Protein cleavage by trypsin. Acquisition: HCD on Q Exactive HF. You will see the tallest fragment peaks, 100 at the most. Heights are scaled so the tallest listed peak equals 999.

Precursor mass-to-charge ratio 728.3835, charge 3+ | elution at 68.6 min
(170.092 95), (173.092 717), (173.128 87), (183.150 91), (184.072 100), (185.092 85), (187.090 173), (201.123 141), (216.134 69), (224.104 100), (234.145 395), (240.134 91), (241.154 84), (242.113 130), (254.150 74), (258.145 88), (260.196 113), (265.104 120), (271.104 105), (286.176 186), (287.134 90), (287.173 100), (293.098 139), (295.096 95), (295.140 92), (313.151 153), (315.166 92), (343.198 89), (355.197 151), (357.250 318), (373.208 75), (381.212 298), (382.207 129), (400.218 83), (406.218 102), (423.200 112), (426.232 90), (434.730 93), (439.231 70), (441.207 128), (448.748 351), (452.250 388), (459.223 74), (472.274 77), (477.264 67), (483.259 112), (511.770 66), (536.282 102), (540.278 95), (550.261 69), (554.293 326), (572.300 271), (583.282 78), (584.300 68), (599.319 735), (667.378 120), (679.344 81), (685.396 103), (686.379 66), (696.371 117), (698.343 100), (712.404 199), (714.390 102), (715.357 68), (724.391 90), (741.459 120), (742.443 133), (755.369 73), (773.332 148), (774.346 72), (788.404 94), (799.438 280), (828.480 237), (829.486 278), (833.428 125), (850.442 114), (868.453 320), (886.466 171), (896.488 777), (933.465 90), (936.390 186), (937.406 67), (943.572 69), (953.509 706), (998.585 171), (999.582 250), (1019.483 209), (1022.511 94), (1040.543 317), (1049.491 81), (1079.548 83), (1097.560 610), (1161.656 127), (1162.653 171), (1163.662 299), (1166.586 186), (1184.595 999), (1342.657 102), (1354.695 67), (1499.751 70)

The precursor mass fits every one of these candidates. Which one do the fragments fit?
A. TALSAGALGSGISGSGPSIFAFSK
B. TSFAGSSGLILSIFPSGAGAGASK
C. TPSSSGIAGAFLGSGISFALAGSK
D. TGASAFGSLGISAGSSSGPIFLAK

A

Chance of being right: 99%
Annotated peaks: {"173.092": "b2", "173.128": "internal LS-CO", "185.092": "internal PS", "201.123": "internal LS", "216.134": "y2-H2O", "224.104": "internal SGP-H2O", "234.145": "y2", "240.134": "internal LGS-H2O", "242.113": "internal SGP", "258.145": "internal LGS", "286.176": "b3", "287.134": "internal SAGA", "315.166": "internal LGSG", "343.198": "internal ALSA", "355.197": "b4-H2O", "373.208": "b4", "381.212": "y3", "400.218": "y7++", "426.232": "b5-H2O", "448.748": "y8++", "452.250": "y4", "483.259": "b6-H2O", "511.770": "y10-H2O++", "540.278": "y11-H2O++", "554.293": "b7-H2O", "572.300": "b7", "599.319": "y5", "667.378": "b8-H2O", "712.404": "y6", "799.438": "y7", "833.428": "y18-NH3++", "868.453": "b11-H2O", "886.466": "b11", "896.488": "y8", "953.509": "y9", "1040.543": "y10", "1079.548": "y11-H2O", "1097.560": "y11", "1166.586": "y12-H2O", "1184.595": "y12", "1354.695": "y14"}